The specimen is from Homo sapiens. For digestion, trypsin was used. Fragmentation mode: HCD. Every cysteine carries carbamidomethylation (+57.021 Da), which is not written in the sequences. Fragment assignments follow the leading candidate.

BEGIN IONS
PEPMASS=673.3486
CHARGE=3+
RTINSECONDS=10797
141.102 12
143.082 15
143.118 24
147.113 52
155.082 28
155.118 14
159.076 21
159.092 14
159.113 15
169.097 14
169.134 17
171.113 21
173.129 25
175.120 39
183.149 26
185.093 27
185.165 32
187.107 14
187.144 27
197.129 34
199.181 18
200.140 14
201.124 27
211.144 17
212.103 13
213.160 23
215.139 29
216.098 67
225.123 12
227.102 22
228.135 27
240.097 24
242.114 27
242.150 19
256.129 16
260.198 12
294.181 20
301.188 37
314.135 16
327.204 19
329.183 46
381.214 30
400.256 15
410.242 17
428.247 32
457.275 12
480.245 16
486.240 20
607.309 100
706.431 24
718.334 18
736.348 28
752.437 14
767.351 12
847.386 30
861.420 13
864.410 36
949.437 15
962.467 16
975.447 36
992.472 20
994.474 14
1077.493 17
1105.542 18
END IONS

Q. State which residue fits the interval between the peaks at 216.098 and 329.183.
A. The two peaks differ by 113.085; this matches leucine or isoleucine (L/I), residue mass 113.084.

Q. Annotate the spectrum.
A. 147.11 y1+, 159.08 b2+, 216.10 b3+, 228.14 internal GGL, 242.11 internal SGP, 294.18 y2+, 301.19 a4+, 314.14 internal PES, 327.20 internal GGLV, 329.18 b4+, 381.21 y3+, 400.26 a5+, 410.24 b5-H2O+, 428.25 b5+, 607.31 y5+, 718.33 y6-H2O+, 736.35 y6+, 847.39 y7-NH3+, 864.41 y7+, 975.45 y8-NH3+, 992.47 y8+, 1105.54 y9+

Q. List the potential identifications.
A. TGGLVISGPMLQQEPESFK
Match probability: 99%

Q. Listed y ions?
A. y1, y2, y3, y5, y6, y7, y8 and y9.

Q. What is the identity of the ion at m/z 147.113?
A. The ion y1+ gives the peak at m/z 147.113; it corresponds to the last residue (K), charge 1+.

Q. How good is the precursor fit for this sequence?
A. Computed m/z 673.3470, giving +2.4 ppm error.